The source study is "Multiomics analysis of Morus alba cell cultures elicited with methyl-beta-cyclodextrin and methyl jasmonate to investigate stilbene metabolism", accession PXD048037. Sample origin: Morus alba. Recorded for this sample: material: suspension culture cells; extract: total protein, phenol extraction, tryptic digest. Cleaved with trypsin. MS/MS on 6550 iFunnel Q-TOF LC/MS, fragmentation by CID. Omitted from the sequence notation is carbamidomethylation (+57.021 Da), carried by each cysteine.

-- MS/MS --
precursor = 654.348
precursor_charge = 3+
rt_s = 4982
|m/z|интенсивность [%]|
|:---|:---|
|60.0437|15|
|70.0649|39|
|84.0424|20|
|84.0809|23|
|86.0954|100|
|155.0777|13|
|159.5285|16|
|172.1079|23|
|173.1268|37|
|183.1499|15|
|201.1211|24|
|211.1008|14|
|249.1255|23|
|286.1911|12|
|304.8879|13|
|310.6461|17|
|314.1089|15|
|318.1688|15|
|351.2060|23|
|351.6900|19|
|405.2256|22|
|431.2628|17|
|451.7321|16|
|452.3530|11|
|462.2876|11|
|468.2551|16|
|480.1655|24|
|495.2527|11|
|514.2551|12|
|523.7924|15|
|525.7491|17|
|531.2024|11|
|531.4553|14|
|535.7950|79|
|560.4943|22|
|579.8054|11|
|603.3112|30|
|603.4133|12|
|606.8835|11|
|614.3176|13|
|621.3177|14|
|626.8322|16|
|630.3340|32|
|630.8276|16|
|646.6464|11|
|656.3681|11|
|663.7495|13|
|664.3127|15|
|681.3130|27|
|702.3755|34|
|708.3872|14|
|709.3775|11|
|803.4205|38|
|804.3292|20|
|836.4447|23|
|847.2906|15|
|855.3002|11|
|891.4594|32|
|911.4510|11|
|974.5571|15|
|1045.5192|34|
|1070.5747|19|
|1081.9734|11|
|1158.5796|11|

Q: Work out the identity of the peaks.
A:
431.2628 → y4
603.3112 → y6 +GD
702.3755 → y7 +V
351.6900 → y7^2
803.4205 → y8 +T
1070.5747 → y11 +PGI
535.7950 → y11^2
201.1211 → b2 +SL
681.3130 → b6
891.4594 → b8 +PL
1045.5192 → b10 +PG
579.8054 → b11^2 +I
630.3340 → b12^2 +T
708.3872 → b14^2 +VG
514.2551 → b10-H2O^2
621.3177 → b12-H2O^2
60.0437 → a1
173.1268 → a2
70.0649 → imm(P)
84.0809 → imm(K-NH3)
86.0954 → imm(L/I)

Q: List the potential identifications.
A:
* SLDDHLPLPGITVGDIGNK, probability 0.99

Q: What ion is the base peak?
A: The annotation at m/z 86.0954 is imm(L/I), which stands for the immonium ion of leucine or isoleucine.